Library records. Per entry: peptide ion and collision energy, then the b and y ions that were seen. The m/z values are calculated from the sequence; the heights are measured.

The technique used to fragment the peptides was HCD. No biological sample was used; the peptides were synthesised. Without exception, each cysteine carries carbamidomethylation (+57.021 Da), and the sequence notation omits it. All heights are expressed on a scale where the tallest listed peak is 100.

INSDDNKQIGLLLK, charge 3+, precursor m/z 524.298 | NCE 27
147.113 6 y(1)
228.134 14 b(2)
260.197 6 y(2)
315.166 1 b(3)
373.281 4 y(3)
456.816 1 y(8)^2+
458.212 2 b(8)^2+
486.365 2 y(4)
513.837 10 y(9)^2+
543.386 15 y(5)
545.220 1 b(5)
571.351 6 y(10)^2+
599.807 2 b(11)^2+
628.864 7 y(11)^2+
656.471 9 y(6)
672.380 77 y(12)^2+
712.891 5 b(13)^2+
729.402 100 y(13)^2+
784.529 6 y(7)
787.358 2 b(7)
915.417 3 b(8)
1085.522 1 b(10)
1198.606 2 b(11)

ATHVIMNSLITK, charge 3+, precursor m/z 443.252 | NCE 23
147.113 21 y(1)
173.092 2 b(2)
181.126 4 y(3)^2+
237.668 6 y(4)^2+
248.160 58 y(2)
261.655 7 b(5)^2+
281.184 5 y(5)^2+
310.151 13 b(3)
327.176 8 b(6)^2+
338.205 5 y(6)^2+
361.245 100 y(3)
384.197 8 b(7)^2+
403.726 7 y(7)^2+
409.219 44 b(4)
427.713 13 b(8)^2+
474.329 38 y(4)
484.255 1 b(9)^2+
522.303 82 b(5)
561.361 62 y(5)
578.331 3 y(10)^2+
591.321 2 b(11)^2+
628.855 4 y(11)^2+
653.344 26 b(6)
675.404 73 y(6)
767.387 12 b(7)
806.444 12 y(7)
854.419 22 b(8)
967.503 2 b(9)

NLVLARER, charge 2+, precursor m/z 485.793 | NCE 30
175.119 75 y(1)
228.134 100 b(2)
266.154 2 y(4)^2+
304.162 8 y(2)
322.696 12 y(5)^2+
327.203 49 b(3)
372.230 36 y(6)^2+
428.772 33 y(7)^2+
440.287 5 b(4)
460.263 9 y(3)
531.300 23 y(4)
644.384 58 y(5)
667.425 14 b(6)
743.452 50 y(6)
796.468 43 b(7)

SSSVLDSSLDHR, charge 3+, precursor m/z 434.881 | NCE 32
156.593 2 y(2)^2+
175.071 25 b(2)
175.119 18 y(1)
270.648 1 y(4)^2+
312.178 100 y(2)
314.164 5 y(5)^2+
357.680 12 y(6)^2+
415.194 11 y(7)^2+
427.205 16 y(3)
471.736 17 y(8)^2+
521.270 2 y(9)^2+
540.289 10 y(4)
627.321 16 y(5)
714.353 42 y(6)
829.380 49 y(7)
942.464 26 y(8)

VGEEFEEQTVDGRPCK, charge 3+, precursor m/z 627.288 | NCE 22
157.097 16 b(2)
286.140 11 b(3)
309.163 5 y(5)^2+
366.677 2 y(6)^2+
404.196 2 y(3)
415.182 10 b(4)
466.735 4 y(8)^2+
530.764 4 y(9)^2+
562.251 3 b(5)
595.285 12 y(10)^2+
617.319 4 y(5)
659.806 25 y(11)^2+
691.293 2 b(6)
732.346 5 y(6)
733.341 48 y(12)^2+
797.862 36 y(13)^2+
831.414 1 y(7)
862.383 37 y(14)^2+
890.894 100 y(15)^2+
932.462 1 y(8)

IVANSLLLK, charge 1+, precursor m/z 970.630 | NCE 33
147.113 19 y(1)
213.160 29 b(2)
260.197 27 y(2)
284.197 18 b(3)
373.281 58 y(3)
398.240 20 b(4)
485.272 86 b(5)
486.365 35 y(4)
573.397 35 y(5)
598.356 100 b(6)
687.440 32 y(6)
711.440 39 b(7)
758.477 51 y(7)
824.524 9 b(8)
857.545 10 y(8)

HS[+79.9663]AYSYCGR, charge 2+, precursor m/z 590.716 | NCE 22
175.119 7 y(1)
232.140 9 y(2)
278.121 10 y(4)^2+
305.065 74 b(2)
376.102 16 b(3)
392.171 14 y(3)
539.165 54 b(4)
555.234 25 y(4)
626.197 11 b(5)
642.266 62 y(5)
805.330 55 y(6)
876.367 90 y(7)
949.291 10 b(7)
1043.365 100 y(8)

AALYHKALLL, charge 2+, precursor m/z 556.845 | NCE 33
132.102 37 y(1)
143.081 56 b(2)
245.186 64 y(2)
256.166 56 b(3)
347.734 15 y(6)^2+
378.214 12 b(7)^2+
429.266 26 y(7)^2+
434.756 24 b(8)^2+
485.808 30 y(8)^2+
491.298 15 b(9)^2+
521.326 20 y(9)^2+
556.288 100 b(5)
557.402 99 y(5)
684.383 38 b(6)
694.461 63 y(6)
755.420 78 b(7)
857.524 41 y(7)
868.504 84 b(8)
970.608 16 y(8)
981.588 21 b(9)

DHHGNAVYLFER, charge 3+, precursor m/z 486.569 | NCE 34
175.119 85 y(1)
226.119 9 y(3)^2+
253.093 16 b(2)
281.112 68 b(5)^2+
282.661 3 y(4)^2+
304.162 20 y(2)
316.630 70 b(6)^2+
364.192 1 y(5)^2+
366.165 11 b(7)^2+
390.152 24 b(3)
447.173 7 b(4)
447.696 2 b(8)^2+
451.230 100 y(3)
561.216 35 b(5)
564.314 71 y(4)
632.254 70 b(6)
727.377 92 y(5)
731.322 20 b(7)
826.446 4 y(6)
894.385 3 b(8)

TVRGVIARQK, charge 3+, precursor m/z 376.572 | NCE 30
147.113 5 y(1)
201.123 4 b(2)
251.658 7 y(4)^2+
257.161 8 b(5)^2+
308.200 11 y(5)^2+
357.224 3 b(3)
386.245 3 y(7)^2+
414.246 20 b(4)
427.272 18 b(8)^2+
431.272 14 y(3)
464.296 15 y(8)^2+
491.301 11 b(9)^2+
502.310 100 y(4)
513.314 83 b(5)
513.830 33 y(9)^2+
615.394 27 y(5)
626.398 9 b(6)
714.462 3 y(6)
771.484 3 y(7)

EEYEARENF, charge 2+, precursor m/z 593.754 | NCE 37
166.086 18 y(1)
259.092 28 b(2)
280.129 4 y(2)
565.273 23 y(4)
636.310 100 y(5)
765.353 85 y(6)
778.337 3 b(6)
928.416 90 y(7)
1021.422 4 b(8)
1057.458 6 y(8)

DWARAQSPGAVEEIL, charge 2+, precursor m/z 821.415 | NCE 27
132.102 12 y(1)
245.186 44 y(2)
302.114 15 b(2)
373.151 2 b(3)
374.229 6 y(3)
485.230 9 b(9)^2+
503.271 6 y(4)
520.749 59 b(10)^2+
529.252 17 b(4)
570.283 57 b(11)^2+
600.289 11 b(5)
602.340 3 y(5)
634.805 68 b(12)^2+
699.326 70 b(13)^2+
728.347 66 b(6)
755.868 21 b(14)^2+
815.379 100 b(7)
827.451 31 y(8)
912.432 3 b(8)
914.483 8 y(9)
969.454 10 b(9)
1040.491 70 b(10)
1139.559 56 b(11)
1268.602 17 b(12)
1340.717 2 y(13)
1397.644 26 b(13)

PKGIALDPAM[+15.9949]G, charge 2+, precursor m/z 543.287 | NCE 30
223.075 100 y(2)
226.155 22 b(2)
283.176 6 b(3)
294.112 12 y(3)
391.165 88 y(4)
396.261 13 b(4)
396.734 10 b(8)^2+
432.253 20 b(9)^2+
467.298 15 b(5)
505.771 28 b(10)^2+
506.192 29 y(5)
580.382 37 b(6)
690.313 6 y(7)
695.409 92 b(7)
792.461 5 b(8)
863.499 76 b(9)

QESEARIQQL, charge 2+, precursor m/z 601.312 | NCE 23
132.102 15 y(1)
258.108 43 b(2)
260.160 47 y(2)
345.140 6 b(3)
388.219 13 y(3)
407.706 4 b(7)^2+
471.736 12 b(8)^2+
472.762 5 y(8)^2+
501.303 6 y(4)
535.765 46 b(9)^2+
657.404 17 y(5)
701.321 7 b(6)
728.441 29 y(6)
814.405 17 b(7)
857.484 15 y(7)
942.464 39 b(8)
944.516 100 y(8)
1070.522 4 b(9)
1073.559 11 y(9)